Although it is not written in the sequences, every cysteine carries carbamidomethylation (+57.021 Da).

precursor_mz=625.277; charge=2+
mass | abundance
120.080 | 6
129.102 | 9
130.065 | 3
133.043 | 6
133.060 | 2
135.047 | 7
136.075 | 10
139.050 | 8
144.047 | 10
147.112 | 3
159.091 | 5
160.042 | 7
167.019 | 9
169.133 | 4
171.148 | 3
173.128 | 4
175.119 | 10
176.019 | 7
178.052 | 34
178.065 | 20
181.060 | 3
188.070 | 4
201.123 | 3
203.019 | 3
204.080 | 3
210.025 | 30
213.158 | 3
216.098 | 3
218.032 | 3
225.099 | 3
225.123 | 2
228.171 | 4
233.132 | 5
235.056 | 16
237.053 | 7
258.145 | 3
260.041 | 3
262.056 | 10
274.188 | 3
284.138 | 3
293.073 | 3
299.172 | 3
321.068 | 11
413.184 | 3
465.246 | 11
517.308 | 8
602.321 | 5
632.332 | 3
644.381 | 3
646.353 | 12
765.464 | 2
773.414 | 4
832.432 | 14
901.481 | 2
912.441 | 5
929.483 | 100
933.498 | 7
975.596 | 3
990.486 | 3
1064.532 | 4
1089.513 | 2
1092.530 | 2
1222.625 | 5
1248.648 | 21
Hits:
1) CCPWEQLTR, probability 99%
Modified residues: only the fixed ones | Molecular formula: C52H80N16O16S2 | Theoretical neutral mass: 1248.5380 Da | Bonds covered: 6 of 8 | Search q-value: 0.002 | Protein match: Processing of 1, ribonuclease P/MRP family, (S. cerevisiae) (Pop1, Q8K205) | Location: 735-743 | Species: Mus musculus | Measured neutral mass: 1248.539 Da | Specificity: one end was not made by the enzyme
Assignments: 175.119 [y1], 517.308 [y4], 646.353 [y5], 832.432 [y6], 929.483 [y7], 465.246 [y7²⁺], 1089.513 [y8], 321.068 [b2], 133.043 [a1], 293.073 [a2], 413.184 [int. PWE], 159.091 [imm W]

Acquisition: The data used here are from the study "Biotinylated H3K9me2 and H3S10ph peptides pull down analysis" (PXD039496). Species sampled: Mus musculus. Recorded for this sample: strain: EGFP-SSC cell line; material: spermatogonial stem cell lysate; treatment: H3K9me2 peptide bait; time: 48 h differentiation co-culture; extract: biotin-streptavidin peptide pull-down, on-bead digest. The sample was digested using trypsin. MS used: Orbitrap Fusion Lumos. Where isotope peaks gave a fragment's charge, it was converted to its singly charged m/z.